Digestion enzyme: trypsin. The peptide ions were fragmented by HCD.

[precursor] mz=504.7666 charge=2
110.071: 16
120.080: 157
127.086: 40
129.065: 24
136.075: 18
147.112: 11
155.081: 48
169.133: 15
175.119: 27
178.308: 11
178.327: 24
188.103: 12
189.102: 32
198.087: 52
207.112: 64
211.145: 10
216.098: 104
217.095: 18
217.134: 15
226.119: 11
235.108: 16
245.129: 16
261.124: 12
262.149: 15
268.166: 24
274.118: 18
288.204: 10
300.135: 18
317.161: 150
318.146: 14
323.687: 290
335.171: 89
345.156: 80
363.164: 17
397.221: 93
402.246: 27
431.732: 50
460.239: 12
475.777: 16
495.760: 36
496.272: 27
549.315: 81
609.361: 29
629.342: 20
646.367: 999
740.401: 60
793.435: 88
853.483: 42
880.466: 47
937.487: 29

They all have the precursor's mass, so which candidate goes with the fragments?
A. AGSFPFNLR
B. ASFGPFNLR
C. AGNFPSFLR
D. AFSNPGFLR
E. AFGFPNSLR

A fits best.

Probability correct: 0.99
Ion assignments:
* 646.367 = y5
* 323.687 = y5²⁺
* 120.080 = imm(F)
* 216.098 = b3
* 397.221 = y6²⁺
* 335.171 = a4
* 793.435 = y6
* 549.315 = y4
* 345.156 = b4-H2O
* 207.112 = int. SF-CO
* 198.087 = b3-H2O
* 431.732 = y7-H2O²⁺
* 880.466 = y7
* 495.760 = precursor-H2O²⁺
* 937.487 = y8
* 402.246 = y3
* 175.119 = y1
* 129.065 = b2
* 629.342 = y5-NH3
* 217.095 = int. SF-H2O
* 363.164 = b4
* 235.108 = int. SF
* 245.129 = int. FP
* 217.134 = int. FP-CO
* 188.103 = a3
* 460.239 = y8-H2O²⁺
* 288.204 = y2